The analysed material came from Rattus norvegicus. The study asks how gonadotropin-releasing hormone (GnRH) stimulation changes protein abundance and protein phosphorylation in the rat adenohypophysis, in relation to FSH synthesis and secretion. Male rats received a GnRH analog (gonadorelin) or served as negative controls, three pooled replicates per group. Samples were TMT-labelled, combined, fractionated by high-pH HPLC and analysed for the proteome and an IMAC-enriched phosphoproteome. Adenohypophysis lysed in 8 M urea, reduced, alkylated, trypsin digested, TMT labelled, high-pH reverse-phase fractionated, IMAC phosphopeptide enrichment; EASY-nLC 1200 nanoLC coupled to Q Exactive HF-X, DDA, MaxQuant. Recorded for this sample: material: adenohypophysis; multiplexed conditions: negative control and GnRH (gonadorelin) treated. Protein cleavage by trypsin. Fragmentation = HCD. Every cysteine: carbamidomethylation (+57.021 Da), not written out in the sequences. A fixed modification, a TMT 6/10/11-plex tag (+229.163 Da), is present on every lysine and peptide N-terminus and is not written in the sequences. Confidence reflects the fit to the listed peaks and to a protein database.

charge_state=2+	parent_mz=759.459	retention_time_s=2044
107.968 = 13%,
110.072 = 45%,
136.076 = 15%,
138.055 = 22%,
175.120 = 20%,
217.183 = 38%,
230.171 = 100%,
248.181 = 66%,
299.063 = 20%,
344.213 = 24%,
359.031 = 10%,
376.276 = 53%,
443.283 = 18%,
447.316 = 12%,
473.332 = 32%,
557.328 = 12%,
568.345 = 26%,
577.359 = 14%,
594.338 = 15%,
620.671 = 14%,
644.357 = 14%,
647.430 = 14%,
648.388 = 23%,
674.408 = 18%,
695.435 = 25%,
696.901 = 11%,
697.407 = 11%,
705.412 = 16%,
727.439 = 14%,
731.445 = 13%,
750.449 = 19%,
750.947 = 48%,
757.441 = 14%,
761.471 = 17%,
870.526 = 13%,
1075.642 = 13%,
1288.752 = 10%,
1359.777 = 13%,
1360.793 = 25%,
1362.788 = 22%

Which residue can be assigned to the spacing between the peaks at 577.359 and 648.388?
Taking the difference yields 71.029, in agreement with alanine (A), residue mass 71.037.

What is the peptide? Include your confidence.
NVNSIIASNK 0.99

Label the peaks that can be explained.
y1 +K 376.276; y3 +SN 577.359; y4 +A 648.388; y5 +I 761.471; y8 +NSI 1075.642; b1 +N 344.213; b2 +V 443.283; b3 +N 557.328; b4 +S 644.357; b5 +I 757.441; b6 +I 870.526; prec-H2O++ 750.449; prec-NH3++ 750.947; cleaved tag 230.171

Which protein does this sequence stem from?
Calmodulin-lysine N-methyltransferase (Camkmt, B0K012), residues 186 to 195.